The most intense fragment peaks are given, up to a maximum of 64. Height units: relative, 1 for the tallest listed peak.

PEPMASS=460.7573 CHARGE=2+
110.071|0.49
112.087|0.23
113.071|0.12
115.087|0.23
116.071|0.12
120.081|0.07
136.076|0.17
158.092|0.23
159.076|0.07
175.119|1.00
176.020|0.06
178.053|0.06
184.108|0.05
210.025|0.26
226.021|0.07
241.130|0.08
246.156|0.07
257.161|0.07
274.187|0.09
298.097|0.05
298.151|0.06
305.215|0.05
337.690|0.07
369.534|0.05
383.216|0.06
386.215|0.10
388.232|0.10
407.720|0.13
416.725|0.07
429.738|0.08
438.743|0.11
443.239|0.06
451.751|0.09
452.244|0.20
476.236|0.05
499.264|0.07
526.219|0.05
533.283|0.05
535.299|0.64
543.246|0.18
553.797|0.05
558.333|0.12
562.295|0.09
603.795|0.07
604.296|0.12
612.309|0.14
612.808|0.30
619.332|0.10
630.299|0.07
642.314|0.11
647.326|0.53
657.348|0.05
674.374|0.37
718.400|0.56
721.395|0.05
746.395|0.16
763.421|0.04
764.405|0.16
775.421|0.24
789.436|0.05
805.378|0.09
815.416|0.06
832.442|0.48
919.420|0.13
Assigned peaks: imm. R-NH3 112.087, imm. F 120.081, y1-NH3 158.092, int. GT 159.076, y1 175.119, y2-NH3 257.161, y2 274.187, y5-NH3 2+ 337.690, b4 386.215, y3 388.232, y7-NH3 2+ 416.725, parent-H2O 2+ 451.751, parent-NH3 2+ 452.244, b5 533.283, y4 535.299, a6 619.332, b6-NH3 630.299, b6 647.326, y5-NH3 674.374, a7 718.400, b7 746.395, y6-NH3 775.421, y7-NH3 832.442
Possible sequences: {"AGTRFNVR": "fairly confident, 95%"}
Chemical formula: C39H65N15O11; Precursor error: +1.4 ppm; Stretches of unproven order: A1-R4

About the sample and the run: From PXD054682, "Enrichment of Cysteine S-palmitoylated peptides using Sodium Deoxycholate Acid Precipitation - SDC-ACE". Species in the dataset: Acyrthosiphon pisum and Mus musculus. The protein sample was treated with trypsin for digestion. The technique used to fragment the peptides was HCD.